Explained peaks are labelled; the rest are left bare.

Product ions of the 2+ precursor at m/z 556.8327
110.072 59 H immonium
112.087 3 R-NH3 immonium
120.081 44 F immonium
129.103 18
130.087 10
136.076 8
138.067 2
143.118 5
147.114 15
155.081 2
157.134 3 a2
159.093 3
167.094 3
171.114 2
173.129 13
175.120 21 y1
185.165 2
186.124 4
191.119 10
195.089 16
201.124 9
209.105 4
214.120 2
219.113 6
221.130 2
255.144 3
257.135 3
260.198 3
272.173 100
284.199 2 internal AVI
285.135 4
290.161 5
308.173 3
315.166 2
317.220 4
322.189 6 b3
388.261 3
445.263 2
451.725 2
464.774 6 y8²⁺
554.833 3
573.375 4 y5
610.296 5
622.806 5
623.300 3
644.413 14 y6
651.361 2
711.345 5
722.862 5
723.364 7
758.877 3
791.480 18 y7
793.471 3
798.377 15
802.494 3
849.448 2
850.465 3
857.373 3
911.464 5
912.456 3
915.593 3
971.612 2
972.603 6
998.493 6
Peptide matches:
1. LAHFAVIVSR, probability 99%
Monoisotopic mass: 1111.6502 Da
Precursor error: +0.6 ppm
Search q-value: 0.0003
Order taken from the database: L1-A2, V6-S9

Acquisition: For digestion, trypsin was used. The data were collected using HCD fragmentation.